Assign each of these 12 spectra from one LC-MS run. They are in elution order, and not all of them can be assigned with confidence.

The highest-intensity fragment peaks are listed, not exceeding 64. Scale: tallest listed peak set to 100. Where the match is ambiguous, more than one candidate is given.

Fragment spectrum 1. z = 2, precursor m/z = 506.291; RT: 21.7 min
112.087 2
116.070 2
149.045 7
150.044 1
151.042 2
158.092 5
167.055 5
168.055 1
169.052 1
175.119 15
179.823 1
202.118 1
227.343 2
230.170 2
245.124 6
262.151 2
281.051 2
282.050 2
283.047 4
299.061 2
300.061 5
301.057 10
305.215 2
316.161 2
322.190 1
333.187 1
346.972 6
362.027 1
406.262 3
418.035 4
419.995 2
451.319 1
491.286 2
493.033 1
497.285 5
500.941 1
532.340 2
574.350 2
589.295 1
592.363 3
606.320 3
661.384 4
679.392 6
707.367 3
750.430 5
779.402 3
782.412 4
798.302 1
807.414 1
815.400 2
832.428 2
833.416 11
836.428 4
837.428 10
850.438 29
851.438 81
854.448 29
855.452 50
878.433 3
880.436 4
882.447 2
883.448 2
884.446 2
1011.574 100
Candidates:
- (+304.21)-TVSSASR | probable
Calculated mass: 1010.5681 Da; Cleavages seen: 5 of 6; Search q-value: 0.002; Order taken from the database: V2-S3
Matched peaks: 112.087: immonium R-NH3, 158.092: y(1)-NH3, 175.119: y(1), 245.124: y(2)-NH3, 262.151: y(2), 305.215: cleaved tag, 316.161: y(3)-NH3, 333.187: y(3), 406.262: b(1), 497.285: p-H2O++, 574.350: b(3)-H2O, 589.295: y(6)-NH3, 592.363: b(3), 606.320: y(6), 661.384: b(4)-H2O, 679.392: b(4), 750.430: b(5), 1011.574: p

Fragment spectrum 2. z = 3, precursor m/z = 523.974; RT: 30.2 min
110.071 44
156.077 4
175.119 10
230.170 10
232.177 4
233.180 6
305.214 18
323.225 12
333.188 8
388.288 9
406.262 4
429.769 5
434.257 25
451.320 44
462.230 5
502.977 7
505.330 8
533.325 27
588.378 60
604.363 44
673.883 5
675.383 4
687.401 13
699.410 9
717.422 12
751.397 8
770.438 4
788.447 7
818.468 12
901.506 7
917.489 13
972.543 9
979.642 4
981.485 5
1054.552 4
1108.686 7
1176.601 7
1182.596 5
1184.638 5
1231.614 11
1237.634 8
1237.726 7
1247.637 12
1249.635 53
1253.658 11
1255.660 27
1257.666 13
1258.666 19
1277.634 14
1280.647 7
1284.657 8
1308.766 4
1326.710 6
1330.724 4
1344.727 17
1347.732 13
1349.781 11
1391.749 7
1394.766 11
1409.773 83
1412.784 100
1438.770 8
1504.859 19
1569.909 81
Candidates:
- (+304.21)-ELK(+304.21)EEASR | probable
Calculated mass: 1568.9019 Da; Cleavages seen: 6 of 7; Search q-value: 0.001; Protein's organism: Rattus norvegicus; Order taken from the database: L2-K3
Matched peaks: 175.119: y(1), 305.214: cleaved tag, 333.188: y(3), 406.262: a(1), 434.257: b(1), 462.230: y(4), 979.642: b(3), 1108.686: b(4), 1237.726: b(5), 1308.766: b(6), 1569.909: p

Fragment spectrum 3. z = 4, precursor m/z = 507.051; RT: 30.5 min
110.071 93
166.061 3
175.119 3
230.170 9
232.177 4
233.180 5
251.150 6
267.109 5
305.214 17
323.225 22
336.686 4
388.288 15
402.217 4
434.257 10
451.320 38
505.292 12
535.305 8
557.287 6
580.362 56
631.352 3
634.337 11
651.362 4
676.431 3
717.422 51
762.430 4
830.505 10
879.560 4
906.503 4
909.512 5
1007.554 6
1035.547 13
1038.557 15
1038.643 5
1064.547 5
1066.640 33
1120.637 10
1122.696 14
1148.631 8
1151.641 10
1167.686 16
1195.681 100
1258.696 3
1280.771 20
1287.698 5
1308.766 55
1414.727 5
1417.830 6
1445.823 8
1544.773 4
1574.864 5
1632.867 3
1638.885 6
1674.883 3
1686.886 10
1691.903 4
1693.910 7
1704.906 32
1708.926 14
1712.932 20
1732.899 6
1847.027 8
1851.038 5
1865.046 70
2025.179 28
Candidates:
- (+304.21)-EAEK(+304.21)ELHEK(+304.21) | secure
Calculated mass: 2024.1724 Da; Cleavages seen: 8 of 8; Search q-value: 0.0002; Order taken from the database: none
Matched peaks: 110.071: immonium H, 251.150: internal-LH, 267.109: internal-HE, 305.214: cleaved tag, 434.257: b(1), 451.320: y(1), 505.292: b(2), 580.362: y(2), 634.337: b(3), 717.422: y(3), 762.430: internal-AEK(+304.21)E, 830.505: y(4), 1038.643: a(4), 1066.640: b(4), 1167.686: a(5), 1195.681: b(5), 1280.771: a(6), 1308.766: b(6), 1417.830: a(7), 1445.823: b(7), 1574.864: b(8), 2025.179: p

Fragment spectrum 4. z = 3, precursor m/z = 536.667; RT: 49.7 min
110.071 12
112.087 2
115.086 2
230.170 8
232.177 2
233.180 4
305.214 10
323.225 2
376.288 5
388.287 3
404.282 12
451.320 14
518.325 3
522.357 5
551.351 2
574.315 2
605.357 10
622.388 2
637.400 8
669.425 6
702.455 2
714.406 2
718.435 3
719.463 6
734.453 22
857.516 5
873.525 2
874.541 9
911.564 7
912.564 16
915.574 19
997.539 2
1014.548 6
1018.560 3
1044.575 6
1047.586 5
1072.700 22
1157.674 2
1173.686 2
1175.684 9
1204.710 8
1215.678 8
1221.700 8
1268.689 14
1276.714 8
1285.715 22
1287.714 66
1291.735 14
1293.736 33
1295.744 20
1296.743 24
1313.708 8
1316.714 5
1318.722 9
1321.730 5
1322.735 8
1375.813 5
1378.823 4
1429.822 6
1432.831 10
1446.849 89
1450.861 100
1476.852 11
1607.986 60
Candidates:
- (+304.21)-VGGSIRPWK(+304.21) | probable
Calculated mass: 1606.9804 Da; Cleavages seen: 7 of 8; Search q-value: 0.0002; Protein's organism: Rattus norvegicus; Order taken from the database: none
Matched peaks: 112.087: immonium R-NH3, 305.214: cleaved tag, 376.288: a(1), 404.282: b(1), 451.320: y(1), 518.325: b(3), 605.357: b(4), 637.400: y(2), 718.435: b(5), 734.453: y(3), 857.516: b(6)-NH3, 873.525: y(4)-NH3, 874.541: b(6), 1157.674: b(8), 1204.710: y(8), 1607.986: p

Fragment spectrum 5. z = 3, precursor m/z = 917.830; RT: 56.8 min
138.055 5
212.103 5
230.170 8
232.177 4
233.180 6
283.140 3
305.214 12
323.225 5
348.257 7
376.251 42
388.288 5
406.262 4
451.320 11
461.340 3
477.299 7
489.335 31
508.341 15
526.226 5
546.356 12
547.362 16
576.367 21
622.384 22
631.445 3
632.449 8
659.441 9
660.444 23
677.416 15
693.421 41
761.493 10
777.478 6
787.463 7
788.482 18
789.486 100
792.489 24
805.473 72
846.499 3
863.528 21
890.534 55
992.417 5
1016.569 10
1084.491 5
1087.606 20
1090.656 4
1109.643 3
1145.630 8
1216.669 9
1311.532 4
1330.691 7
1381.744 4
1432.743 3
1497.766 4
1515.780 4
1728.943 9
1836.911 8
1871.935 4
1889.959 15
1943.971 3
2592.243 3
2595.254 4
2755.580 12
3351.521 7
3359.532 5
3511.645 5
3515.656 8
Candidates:
- (+304.21)-TAVTQPNAGADTTENLAVANGK(+304.21) | secure
Calculated mass: 2750.4696 Da; Cleavages seen: 15 of 21; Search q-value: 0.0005; Protein's organism: Rattus norvegicus; Order taken from the database: P6-N7, G9-D11, T12-E14, N15-L16
Matched peaks: 283.140: internal-PNA, 305.214: cleaved tag, 406.262: b(1), 451.320: y(1), 477.299: b(2), 508.341: y(2), 526.226: internal-PNAGAD, 576.367: b(3), 622.384: y(3), 677.416: b(4), 693.421: y(4), 777.478: a(5), 787.463: b(5)-H2O, 792.489: y(5), 805.473: b(5), 846.499: y(6)-NH3, 863.528: y(6), 1016.569: b(7), 1087.606: b(8), 1090.656: y(8), 1330.691: b(11), 1871.935: b(16)-NH3

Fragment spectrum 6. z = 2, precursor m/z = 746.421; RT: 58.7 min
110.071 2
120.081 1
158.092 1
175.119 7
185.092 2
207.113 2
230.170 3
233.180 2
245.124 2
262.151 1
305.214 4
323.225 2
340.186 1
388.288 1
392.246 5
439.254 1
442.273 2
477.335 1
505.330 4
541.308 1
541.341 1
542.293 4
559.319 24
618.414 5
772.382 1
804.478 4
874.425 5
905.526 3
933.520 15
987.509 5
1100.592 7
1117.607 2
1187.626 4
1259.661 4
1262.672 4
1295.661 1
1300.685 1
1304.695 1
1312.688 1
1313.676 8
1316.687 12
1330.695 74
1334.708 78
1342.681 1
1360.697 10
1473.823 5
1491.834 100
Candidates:
- (+304.21)-SLLEGEPSISR | secure
Calculated mass: 1490.8265 Da; Cleavages seen: 8 of 10; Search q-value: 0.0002; Order taken from the database: E4-G5, P7-S8
Matched peaks: 158.092: y(1)-NH3, 175.119: y(1), 245.124: y(2)-NH3, 262.151: y(2), 305.214: cleaved tag, 392.246: b(1), 477.335: a(2), 505.330: b(2), 541.308: y(5)-H2O, 542.293: y(5)-NH3, 559.319: y(5), 618.414: b(3), 804.478: b(5), 874.425: y(8), 905.526: a(6), 933.520: b(6), 987.509: y(9), 1100.592: y(10), 1117.607: b(8), 1491.834: p

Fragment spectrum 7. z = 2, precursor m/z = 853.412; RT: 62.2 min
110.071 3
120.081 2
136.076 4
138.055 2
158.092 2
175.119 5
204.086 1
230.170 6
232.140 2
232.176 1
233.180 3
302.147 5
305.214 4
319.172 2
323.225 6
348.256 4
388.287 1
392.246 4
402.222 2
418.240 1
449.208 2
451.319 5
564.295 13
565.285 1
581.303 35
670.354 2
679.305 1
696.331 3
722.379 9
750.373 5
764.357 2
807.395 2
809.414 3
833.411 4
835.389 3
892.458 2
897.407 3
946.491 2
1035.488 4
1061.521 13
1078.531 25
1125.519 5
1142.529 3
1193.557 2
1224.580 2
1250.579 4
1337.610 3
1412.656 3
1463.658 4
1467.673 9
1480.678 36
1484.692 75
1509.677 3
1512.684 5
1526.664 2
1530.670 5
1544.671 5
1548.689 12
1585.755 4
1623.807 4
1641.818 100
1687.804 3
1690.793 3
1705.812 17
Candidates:
- (+304.21)-SGDWM(+15.99)IDYVSGR | secure
Calculated mass: 1704.8102 Da; Cleavages seen: 10 of 11; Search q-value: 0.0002; Protein's organism: Rattus norvegicus; Order taken from the database: G2-D3
Matched peaks: 136.076: immonium Y, 158.092: y(1)-NH3, 175.119: y(1), 232.140: y(2), 302.147: y(3)-NH3, 305.214: cleaved tag, 319.172: y(3), 392.246: b(1), 418.240: y(4), 564.295: b(3), 581.303: y(5), 679.305: y(6)-NH3, 696.331: y(6), 722.379: a(4), 750.373: b(4), 809.414: y(7), 833.411: b(5)-CH4SO, 897.407: b(5), 946.491: b(6)-CH4SO, 1061.521: b(7)-CH4SO, 1078.531: y(9)-CH4SO, 1125.519: b(7), 1142.529: y(9), 1193.557: y(10)-CH4SO, 1224.580: b(8)-CH4SO, 1250.579: y(11)-CH4SO, 1705.812: p

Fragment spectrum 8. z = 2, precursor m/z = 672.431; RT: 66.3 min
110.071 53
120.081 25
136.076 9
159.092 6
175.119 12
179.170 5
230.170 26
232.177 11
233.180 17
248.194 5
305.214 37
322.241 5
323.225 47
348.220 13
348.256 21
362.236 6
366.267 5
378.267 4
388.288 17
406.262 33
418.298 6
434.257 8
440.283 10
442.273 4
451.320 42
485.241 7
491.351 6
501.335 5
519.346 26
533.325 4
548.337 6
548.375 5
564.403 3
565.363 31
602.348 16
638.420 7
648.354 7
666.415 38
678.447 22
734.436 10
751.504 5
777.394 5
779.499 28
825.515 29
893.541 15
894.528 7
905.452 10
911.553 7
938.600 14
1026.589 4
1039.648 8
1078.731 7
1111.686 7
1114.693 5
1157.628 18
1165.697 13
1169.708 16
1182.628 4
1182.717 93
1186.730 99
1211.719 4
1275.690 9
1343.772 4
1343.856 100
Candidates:
- (+304.21)-TIFGGIK(+304.21) | uncertain
- (+304.21)-TLFGGLK(+304.21) | uncertain
Matched peaks (best match): 120.081: immonium F, 305.214: cleaved tag, 378.267: a(1), 406.262: b(1), 451.320: y(1), 491.351: a(2), 501.335: b(2)-H2O, 519.346: b(2), 564.403: y(2), 638.420: a(3), 666.415: b(3), 678.447: y(4), 825.515: y(5), 893.541: b(6), 938.600: y(6), 1343.856: p

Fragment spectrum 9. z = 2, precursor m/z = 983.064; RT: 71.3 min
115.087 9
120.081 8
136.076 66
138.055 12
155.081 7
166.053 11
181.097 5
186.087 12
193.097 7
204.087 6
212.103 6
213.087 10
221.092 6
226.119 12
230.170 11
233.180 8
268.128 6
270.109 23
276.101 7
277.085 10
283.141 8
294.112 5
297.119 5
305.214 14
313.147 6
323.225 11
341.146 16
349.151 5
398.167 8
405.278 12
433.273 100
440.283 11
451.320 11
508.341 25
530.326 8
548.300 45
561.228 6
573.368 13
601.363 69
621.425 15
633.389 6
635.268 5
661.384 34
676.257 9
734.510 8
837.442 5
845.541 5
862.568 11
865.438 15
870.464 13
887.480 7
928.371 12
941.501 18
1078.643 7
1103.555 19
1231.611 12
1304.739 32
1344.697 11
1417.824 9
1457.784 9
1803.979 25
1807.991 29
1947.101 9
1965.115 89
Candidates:
- (+304.21)-QDLPETDQLLGK(+304.21) | secure
Calculated mass: 1964.1076 Da; Cleavages seen: 9 of 11; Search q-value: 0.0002; Protein's organism: Rattus norvegicus; Order taken from the database: P4-E5, T6-D7
Matched peaks: 305.214: cleaved tag, 405.278: a(1), 433.273: b(1), 451.320: y(1), 508.341: y(2), 548.300: b(2), 621.425: y(3), 633.389: a(3), 661.384: b(3), 734.510: y(4), 845.541: y(5)-NH3, 862.568: y(5), 887.480: b(5), 1078.643: y(7), 1103.555: b(7), 1231.611: b(8), 1304.739: y(9), 1344.697: b(9), 1417.824: y(10), 1457.784: b(10), 1965.115: p

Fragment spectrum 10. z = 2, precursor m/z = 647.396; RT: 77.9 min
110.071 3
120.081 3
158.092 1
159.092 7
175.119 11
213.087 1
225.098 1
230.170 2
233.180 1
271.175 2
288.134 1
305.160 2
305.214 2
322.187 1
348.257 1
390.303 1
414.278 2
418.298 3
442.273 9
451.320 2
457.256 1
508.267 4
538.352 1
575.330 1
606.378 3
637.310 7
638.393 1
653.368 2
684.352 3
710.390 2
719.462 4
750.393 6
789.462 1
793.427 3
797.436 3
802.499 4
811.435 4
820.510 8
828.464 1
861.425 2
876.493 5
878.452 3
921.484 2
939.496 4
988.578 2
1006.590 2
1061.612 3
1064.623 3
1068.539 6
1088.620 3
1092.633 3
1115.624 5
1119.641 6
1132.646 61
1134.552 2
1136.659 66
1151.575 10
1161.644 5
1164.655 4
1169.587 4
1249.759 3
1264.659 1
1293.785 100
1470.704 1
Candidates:
- (+304.21)-LSTITWIR | probable
Calculated mass: 1292.7777 Da; Cleavages seen: 7 of 7; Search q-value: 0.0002; Protein's organism: Rattus norvegicus; Order taken from the database: none
Matched peaks: 158.092: y(1)-NH3, 159.092: immonium W, 175.119: y(1), 271.175: y(2)-NH3, 305.214: cleaved tag, 390.303: a(1), 418.298: b(1), 457.256: y(3)-NH3, 575.330: y(4), 606.378: b(3), 638.393: p-H2O++, 719.462: b(4), 789.462: y(6), 802.499: b(5)-H2O, 820.510: b(5), 876.493: y(7), 988.578: b(6)-H2O, 1006.590: b(6), 1293.785: p

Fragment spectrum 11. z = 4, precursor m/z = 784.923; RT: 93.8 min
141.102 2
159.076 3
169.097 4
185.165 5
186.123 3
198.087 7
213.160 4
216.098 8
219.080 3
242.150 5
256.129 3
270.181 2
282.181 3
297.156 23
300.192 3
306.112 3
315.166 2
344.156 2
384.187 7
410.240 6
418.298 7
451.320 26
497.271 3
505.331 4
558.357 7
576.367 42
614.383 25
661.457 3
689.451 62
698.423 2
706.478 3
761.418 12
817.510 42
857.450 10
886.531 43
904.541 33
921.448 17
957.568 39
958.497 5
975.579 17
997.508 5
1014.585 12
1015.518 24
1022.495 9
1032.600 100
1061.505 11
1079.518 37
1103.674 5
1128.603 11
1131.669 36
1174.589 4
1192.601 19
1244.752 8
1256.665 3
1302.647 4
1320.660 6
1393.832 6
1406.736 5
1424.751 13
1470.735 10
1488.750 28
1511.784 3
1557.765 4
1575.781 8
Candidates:
- (+304.21)-ISALQSAGVIVSMSPAQLGTC(+57.02)M(+15.99)YK(+304.21) | secure
Calculated mass: 3135.6627 Da; Cleavages seen: 20 of 23; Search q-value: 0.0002; Protein's organism: Rattus norvegicus; Order taken from the database: V11-M13, P15-A16
Matched peaks: 141.102: internal-PA-CO, 159.076: internal-SA, 169.097: internal-PA, 185.165: internal-VI-CO, 198.087: internal-QS-H2O, 213.160: internal-VI, 216.098: internal-QS, 219.080: internal-SM, 242.150: internal-LQ, 256.129: internal-SPA, 270.181: internal-GVI, 282.181: internal-IVS-H2O, 297.156: internal-PAQ, 300.192: internal-IVS, 306.112: internal-SMS, 315.166: internal-SAGV, 344.156: internal-QSAG, 384.187: internal-SPAQ, 410.240: internal-PAQL, 418.298: b(1), 451.320: y(1), 505.331: b(2), 558.357: b(3)-H2O, 576.367: b(3), 614.383: y(2), 661.457: a(4), 689.451: b(4), 761.418: y(3), 817.510: b(5), 857.450: y(4)-CH4SO, 886.531: b(6)-H2O, 904.541: b(6), 921.448: y(4), 957.568: b(7)-H2O, 958.497: y(5)-CH4SO, 975.579: b(7), 1014.585: b(8)-H2O, 1015.518: y(6)-CH4SO, 1022.495: y(5), 1032.600: b(8), 1061.505: y(6)-H2O, 1079.518: y(6), 1103.674: a(9), 1128.603: y(7)-CH4SO, 1131.669: b(9), 1174.589: y(7)-H2O, 1192.601: y(7), 1244.752: b(10), 1256.665: y(8)-CH4SO, 1302.647: y(8)-H2O, 1320.660: y(8), 1424.751: y(10)-CH4SO, 1470.735: y(10)-H2O, 1488.750: y(10), 1511.784: y(11)-CH4SO, 1557.765: y(11)-H2O, 1575.781: y(11)

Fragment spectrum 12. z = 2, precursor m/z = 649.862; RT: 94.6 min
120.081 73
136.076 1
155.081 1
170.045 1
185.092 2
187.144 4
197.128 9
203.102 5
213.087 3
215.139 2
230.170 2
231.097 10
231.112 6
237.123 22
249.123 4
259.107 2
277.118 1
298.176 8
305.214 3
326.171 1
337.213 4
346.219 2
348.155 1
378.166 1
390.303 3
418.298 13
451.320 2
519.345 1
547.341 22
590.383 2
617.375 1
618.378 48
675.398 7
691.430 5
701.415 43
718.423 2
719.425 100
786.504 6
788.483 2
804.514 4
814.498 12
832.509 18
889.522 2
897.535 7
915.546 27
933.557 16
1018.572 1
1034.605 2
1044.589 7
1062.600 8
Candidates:
- (+304.21)-LEATITEFA | secure
Calculated mass: 1297.7090 Da; Cleavages seen: 7 of 8; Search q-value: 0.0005; Order taken from the database: F8-A9
Matched peaks: 120.081: immonium F, 187.144: internal-TI-CO, 197.128: internal-TI-H2O, 203.102: internal-TE-CO, 213.087: internal-TE-H2O, 215.139: internal-TI, 231.097: internal-TE, 237.123: y(2), 249.123: internal-EF-CO, 259.107: internal-EF-H2O, 277.118: internal-EF, 305.214: cleaved tag, 348.155: y(3)-H2O, 378.166: internal-TEF, 390.303: a(1), 418.298: b(1), 519.345: a(2), 547.341: b(2), 590.383: a(3), 618.378: b(3), 691.430: a(4), 701.415: b(4)-H2O, 719.425: b(4), 804.514: a(5), 814.498: b(5)-H2O, 832.509: b(5), 915.546: b(6)-H2O, 933.557: b(6), 1034.605: a(7), 1044.589: b(7)-H2O, 1062.600: b(7)

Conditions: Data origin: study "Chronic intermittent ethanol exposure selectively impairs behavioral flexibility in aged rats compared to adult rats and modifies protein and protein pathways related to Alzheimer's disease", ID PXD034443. In terms of species, the sample is from Rattus norvegicus. Sample details: material: hippocampus; time: aged (70 weeks old at start); tmt mix: ethanol gavage and water gavage rats; fraction: 21. The proteins had been digested by trypsin. The instrument used was Q Exactive HF.